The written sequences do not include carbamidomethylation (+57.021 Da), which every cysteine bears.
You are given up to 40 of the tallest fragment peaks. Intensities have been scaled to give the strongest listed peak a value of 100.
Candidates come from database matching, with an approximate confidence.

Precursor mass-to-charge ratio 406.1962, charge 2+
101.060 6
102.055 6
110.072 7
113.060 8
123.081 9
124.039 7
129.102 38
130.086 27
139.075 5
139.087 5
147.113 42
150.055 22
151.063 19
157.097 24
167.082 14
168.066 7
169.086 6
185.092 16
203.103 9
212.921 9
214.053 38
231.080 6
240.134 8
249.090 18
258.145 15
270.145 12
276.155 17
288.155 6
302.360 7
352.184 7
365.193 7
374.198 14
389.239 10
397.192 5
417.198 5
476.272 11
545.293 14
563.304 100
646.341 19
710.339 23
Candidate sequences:
1) TM[+15.9949]SSLEK [0.99]
Error: -1.8 ppm
Cleavages seen: 6 of 6
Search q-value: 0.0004
Stretches of unproven order: none
Fragment annotation:
147.113  y1
276.155  y2
389.239  y3
476.272  y4
563.304  y5
710.339  y6
249.090  b2
129.102  y1-H2O
130.086  y1-NH3
258.145  y2-H2O
545.293  y5-H2O
646.341  y6-CH4SO
185.092  b2-CH4SO
231.080  b2-H2O
374.198  prec-CH4SO²⁺
397.192  prec-H2O²⁺
270.145  internal SSL-H2O
288.155  internal SSL
417.198  internal SSLE
102.055  Imm-E

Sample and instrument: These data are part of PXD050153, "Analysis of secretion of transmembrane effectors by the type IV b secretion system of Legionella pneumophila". The sample originates from Legionella pneumophila. The proteins had been digested by trypsin. The instrument in this experiment was Q Exactive; ions were fragmented by HCD.